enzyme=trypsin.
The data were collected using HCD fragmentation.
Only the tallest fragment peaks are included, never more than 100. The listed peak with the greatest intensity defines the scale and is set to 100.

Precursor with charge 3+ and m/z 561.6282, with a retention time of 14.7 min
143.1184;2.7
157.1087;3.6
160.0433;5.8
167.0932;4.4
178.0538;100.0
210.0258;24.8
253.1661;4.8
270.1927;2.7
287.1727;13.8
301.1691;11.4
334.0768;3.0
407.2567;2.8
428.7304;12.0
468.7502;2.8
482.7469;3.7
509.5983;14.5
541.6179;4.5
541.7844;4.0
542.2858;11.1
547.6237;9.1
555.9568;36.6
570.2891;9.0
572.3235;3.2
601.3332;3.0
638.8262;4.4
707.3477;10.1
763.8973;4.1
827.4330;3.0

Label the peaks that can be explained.
555.96 [p-NH3+++], 428.73 [y7++], 301.17 [b4++], 707.35 [y11++], 253.17 [b2-NH3], 638.83 [y10++], 541.78 [y9++], 482.75 [b7++], 157.11 [y1-H2O], 572.32 [y5], 601.33 [b4], 827.43 [b6], 407.26 [b3], 270.19 [b2]

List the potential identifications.
IRHH[Carbamidomethyl]PEHFSGRPR
Match probability: 85%
Alternatives: IRH[Carbamidomethyl]HPEHFSGRPR (prob. 5%)

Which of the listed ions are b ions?
b2, b3, b4, b6 and b7.